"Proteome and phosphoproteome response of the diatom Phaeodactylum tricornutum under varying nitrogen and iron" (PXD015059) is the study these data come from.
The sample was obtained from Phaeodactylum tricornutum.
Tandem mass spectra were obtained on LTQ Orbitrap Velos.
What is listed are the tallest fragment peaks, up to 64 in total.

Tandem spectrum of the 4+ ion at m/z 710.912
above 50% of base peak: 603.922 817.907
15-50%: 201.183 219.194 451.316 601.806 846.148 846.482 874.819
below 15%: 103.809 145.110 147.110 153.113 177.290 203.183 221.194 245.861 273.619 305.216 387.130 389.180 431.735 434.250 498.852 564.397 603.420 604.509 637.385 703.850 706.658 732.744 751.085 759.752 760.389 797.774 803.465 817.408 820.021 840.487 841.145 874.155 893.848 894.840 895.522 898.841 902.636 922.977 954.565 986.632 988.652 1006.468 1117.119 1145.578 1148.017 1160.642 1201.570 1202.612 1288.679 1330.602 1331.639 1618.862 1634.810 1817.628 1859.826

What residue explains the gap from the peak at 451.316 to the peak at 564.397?
The interval measures 113.081 and matches leucine or isoleucine (L/I), residue mass 113.084.

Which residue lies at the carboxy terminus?
It is lysine (K).

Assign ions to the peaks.
y1 451.316 | y2 564.397 | y3++ 498.852 | y5++ 603.922 | y9++ 820.021 | y12++ 954.565 | b1 434.250 | b5++ 431.735 | b9 1202.612 | b9++ 601.806 | b11++ 703.850 | b12++ 760.389 | b13 1634.810 | b13++ 817.907 | b15++ 922.977 | b16+++ 759.752 | b10-H2O 1331.639 | parent-NH3++++ 706.658 | intact tag 305.216

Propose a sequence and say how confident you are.
[+304.2054]-ESGQRAPGDFGLDPLK[+304.2054]IK[+304.2054] - very high

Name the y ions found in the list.
y1, y2, y3, y5, y9 and y12.

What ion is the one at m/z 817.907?
m/z 817.907 is labelled b13++, which refers to the first 13 residues (ESGQRAPGDFGLD), charge 2+.

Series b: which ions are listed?
b1, b5, b9, b11, b12, b13, b15 and b16.